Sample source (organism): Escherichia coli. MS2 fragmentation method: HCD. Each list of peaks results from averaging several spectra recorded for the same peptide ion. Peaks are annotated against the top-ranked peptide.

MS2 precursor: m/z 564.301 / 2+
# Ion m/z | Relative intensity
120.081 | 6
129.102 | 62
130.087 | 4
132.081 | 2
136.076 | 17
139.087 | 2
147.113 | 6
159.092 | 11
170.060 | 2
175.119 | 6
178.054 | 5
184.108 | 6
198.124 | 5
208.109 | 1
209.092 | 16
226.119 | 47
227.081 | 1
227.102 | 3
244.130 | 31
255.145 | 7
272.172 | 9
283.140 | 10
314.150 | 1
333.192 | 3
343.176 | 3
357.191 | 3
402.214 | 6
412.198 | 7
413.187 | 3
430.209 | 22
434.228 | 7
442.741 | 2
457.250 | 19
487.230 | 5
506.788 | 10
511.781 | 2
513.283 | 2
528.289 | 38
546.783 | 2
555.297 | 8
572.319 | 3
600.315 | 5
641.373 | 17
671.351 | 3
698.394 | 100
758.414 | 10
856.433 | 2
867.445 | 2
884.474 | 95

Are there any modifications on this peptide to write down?
No modifications to list.

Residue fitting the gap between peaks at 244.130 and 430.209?
The gap is 186.079, which matches tryptophan (W), residue mass 186.079.

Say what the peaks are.
159.092 is immonium W, 175.119 is y1, 226.119 is b2-H2O, 227.102 is b2-NH3, 244.130 is b2, 255.145 is y2-NH3, 272.172 is y2, 283.140 is internal GQP, 357.191 is internal WGL, 402.214 is a3, 412.198 is b3-H2O, 430.209 is b3, 434.228 is y8-NH3++, 442.741 is y8++, 457.250 is y4, 487.230 is b4, 506.788 is y9++, 528.289 is y5, 555.297 is precursor-H2O++, 572.319 is a5, 600.315 is b5, 641.373 is y6, 671.351 is b6, 698.394 is y7, 856.433 is b8, 867.445 is y8-NH3, 884.474 is y8

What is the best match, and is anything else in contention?
DKWGLAGQPR (99%)

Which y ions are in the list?
y1, y2, y4, y5, y6, y7, y8 and y9.

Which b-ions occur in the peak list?
b2, b3, b4, b5, b6 and b8.